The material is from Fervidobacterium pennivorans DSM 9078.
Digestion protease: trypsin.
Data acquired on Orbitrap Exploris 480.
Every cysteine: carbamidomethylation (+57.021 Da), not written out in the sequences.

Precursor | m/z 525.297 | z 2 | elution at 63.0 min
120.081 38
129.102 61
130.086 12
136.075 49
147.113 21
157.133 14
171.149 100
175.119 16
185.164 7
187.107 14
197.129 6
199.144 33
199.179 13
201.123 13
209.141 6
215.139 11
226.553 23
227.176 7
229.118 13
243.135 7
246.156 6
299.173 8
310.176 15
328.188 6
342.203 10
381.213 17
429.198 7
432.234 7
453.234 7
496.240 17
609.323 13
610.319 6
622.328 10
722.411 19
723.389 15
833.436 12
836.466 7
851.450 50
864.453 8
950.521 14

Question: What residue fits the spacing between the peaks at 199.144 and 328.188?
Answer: For a gap of 129.044, the match is glutamate (E), with residue mass 129.043.

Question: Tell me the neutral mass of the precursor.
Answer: Result 1048.579 Da; calc: (m/z − 1.00728) × 2.

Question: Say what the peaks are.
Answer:
* 147.113 = y1
* 310.176 = y2
* 381.213 = y3
* 496.240 = y4
* 609.323 = y5
* 722.411 = y6
* 851.450 = y7
* 950.521 = y8
* 199.144 = b2
* 328.188 = b3
* 129.102 = y1-H2O
* 130.086 = y1-NH3
* 833.436 = y7-H2O
* 171.149 = a2
* 199.179 = internal LL-CO
* 201.123 = internal VE-CO
* 215.139 = internal EL-CO
* 227.176 = internal LL
* 229.118 = internal VE
* 243.135 = internal EL
* 342.203 = internal VEL
* 136.075 = imm Y

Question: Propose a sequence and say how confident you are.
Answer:
1. VVELLDAYK (prob. 99%)

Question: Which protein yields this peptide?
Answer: PAS domain S-box (Ferpe_1899, H9UEK5), residues 328 to 336.

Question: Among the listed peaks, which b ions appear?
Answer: b2 and b3.